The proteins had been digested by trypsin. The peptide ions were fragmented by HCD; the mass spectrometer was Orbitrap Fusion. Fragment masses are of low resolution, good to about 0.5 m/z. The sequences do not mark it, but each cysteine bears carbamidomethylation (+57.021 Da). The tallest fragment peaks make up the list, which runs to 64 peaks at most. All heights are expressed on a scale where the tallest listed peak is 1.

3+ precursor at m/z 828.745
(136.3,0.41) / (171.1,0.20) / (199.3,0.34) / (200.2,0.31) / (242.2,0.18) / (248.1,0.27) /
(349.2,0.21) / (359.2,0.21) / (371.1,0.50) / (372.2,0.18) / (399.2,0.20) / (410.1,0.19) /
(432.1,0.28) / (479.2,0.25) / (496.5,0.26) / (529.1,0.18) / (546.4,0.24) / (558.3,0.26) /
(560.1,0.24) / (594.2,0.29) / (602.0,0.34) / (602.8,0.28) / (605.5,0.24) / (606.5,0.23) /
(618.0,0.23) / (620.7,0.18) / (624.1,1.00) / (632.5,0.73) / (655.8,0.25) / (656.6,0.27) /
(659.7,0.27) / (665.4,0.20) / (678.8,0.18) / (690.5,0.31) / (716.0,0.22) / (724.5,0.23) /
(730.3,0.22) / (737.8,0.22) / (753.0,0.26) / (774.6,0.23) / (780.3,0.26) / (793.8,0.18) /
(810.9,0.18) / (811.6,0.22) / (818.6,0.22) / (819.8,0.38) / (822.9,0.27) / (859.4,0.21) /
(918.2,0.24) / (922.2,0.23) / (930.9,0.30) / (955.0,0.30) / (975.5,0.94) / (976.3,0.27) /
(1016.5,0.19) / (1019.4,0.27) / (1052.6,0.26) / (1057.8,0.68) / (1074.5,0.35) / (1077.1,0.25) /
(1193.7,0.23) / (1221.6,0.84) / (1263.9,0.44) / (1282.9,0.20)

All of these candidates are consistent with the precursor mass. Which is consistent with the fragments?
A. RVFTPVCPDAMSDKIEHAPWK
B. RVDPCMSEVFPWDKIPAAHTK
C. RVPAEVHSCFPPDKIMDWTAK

B, peptide RVDPCMSEVFPWDKIPAAHTK. Series b and y, matched ions: 3 for A, 14 for B and 5 for C.

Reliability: 0.99
Annotated peaks: 248.1 is y2 | 1263.9 is y11 | 632.5 is y11++ | 819.8 is y14++ | 1057.8 is y18++ | 371.1 is b3 | 975.5 is b8 | 1074.5 is b9 | 1221.6 is b10 | 753.0 is b12++ | 930.9 is b15++ | 780.3 is b20+++ | 822.9 is p-H2O+++ | 372.2 is b3 M+1 | 976.3 is b8 M+1